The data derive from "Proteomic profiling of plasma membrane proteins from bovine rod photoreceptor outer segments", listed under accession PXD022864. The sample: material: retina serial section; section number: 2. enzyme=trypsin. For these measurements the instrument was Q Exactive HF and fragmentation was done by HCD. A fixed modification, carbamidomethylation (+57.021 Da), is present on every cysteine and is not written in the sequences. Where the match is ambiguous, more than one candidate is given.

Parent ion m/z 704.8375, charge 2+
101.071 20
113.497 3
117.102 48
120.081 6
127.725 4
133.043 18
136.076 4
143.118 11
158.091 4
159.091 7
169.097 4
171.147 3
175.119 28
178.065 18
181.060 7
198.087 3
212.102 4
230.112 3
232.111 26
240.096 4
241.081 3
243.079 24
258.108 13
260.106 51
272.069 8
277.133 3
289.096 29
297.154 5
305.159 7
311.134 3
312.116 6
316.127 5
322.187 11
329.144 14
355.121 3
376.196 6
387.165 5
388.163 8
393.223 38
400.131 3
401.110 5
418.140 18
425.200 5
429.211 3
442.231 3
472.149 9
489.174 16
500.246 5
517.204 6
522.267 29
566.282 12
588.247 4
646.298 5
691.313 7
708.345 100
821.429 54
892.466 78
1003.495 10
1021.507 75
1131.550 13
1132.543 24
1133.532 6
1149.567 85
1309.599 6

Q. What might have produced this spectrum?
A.
1. VCQEAIWEAFR (very high)

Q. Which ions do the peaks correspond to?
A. imm(Q) at 101.071 | imm(F) at 120.081 | imm(C(cam)) at 133.043 | y1-NH3+ at 158.091 | imm(W) at 159.091 | y1+ at 175.119 | internal QE-CO at 230.112 | a2+ at 232.111 | internal QE-H2O at 240.096 | internal QE at 258.108 | b2+ at 260.106 | internal CQ at 289.096 | y2-NH3+ at 305.159 | internal QEA-H2O at 311.134 | internal WE at 316.127 | y2+ at 322.187 | internal QEA at 329.144 | y3-NH3+ at 376.196 | internal WEA at 387.165 | b3+ at 388.163 | y3+ at 393.223 | internal CQE-H2O at 400.131 | internal CQE at 418.140 | internal IWE at 429.211 | internal QEAI at 442.231 | internal CQEA at 489.174 | internal EAIW at 500.246 | b4+ at 517.204 | y4+ at 522.267 | y9-H2O++ at 566.282 | b5+ at 588.247 | y10-H2O++ at 646.298 | y5-NH3+ at 691.313 | y5+ at 708.345 | y6+ at 821.429 | y7+ at 892.466 | y8-H2O+ at 1003.495 | y8+ at 1021.507 | y9-H2O+ at 1131.550 | y9-NH3+ at 1132.543 | y9+ at 1149.567 | y10+ at 1309.599

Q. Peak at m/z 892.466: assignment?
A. m/z 892.466 = y7+; the last 7 residues (AIWEAFR), charge 1+.

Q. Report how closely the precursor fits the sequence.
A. The deviation from the calculated m/z of 704.8375 is -0.1 ppm.

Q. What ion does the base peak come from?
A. The peak at m/z 708.345 is assigned to y5+, which represents the last 5 residues (WEAFR), charge 1+.

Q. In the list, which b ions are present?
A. b2, b3, b4 and b5.